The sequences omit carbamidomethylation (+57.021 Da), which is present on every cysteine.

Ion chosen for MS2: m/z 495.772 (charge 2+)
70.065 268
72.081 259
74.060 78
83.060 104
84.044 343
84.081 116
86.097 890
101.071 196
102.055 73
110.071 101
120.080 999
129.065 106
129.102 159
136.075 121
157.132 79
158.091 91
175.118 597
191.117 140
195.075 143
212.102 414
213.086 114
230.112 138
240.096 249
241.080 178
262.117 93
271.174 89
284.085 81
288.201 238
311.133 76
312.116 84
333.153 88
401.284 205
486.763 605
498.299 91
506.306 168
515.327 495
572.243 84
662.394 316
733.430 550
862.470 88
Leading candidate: QEAFNIIR (99%)
PTMs: none | Elemental formula: C44H71N13O13 | Calculated mass: 989.5294 Da | Share of listed intensity explained: 74% | Protein's organism: Phaeodactylum tricornutum | Observed mass: 989.529 Da | Stretches of unproven order: none
Identified fragments: 84.044 (E-H2O immonium), 86.097 (L/I immonium), 101.071 (a1), 102.055 (E immonium), 120.080 (F immonium), 158.091 (y1-NH3), 175.118 (y1), 230.112 (a2), 240.096 (b2-H2O), 241.080 (b2-NH3), 262.117 (int FN), 271.174 (y2-NH3), 288.201 (y2), 311.133 (b3-H2O), 312.116 (b3-NH3), 333.153 (int AFN), 401.284 (y3), 486.763 (parent-H2O 2+), 498.299 (y4-NH3), 515.327 (y4), 572.243 (b5-H2O), 662.394 (y5), 733.430 (y6), 862.470 (y7)

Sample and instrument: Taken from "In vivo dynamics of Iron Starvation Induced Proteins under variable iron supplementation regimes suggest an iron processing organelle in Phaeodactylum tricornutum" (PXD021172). Sampled organism(s): Phaeodactylum tricornutum. Conditions of this sample: material: cells. The peptides result from digestion with trypsin. Instrument: Q Exactive Plus.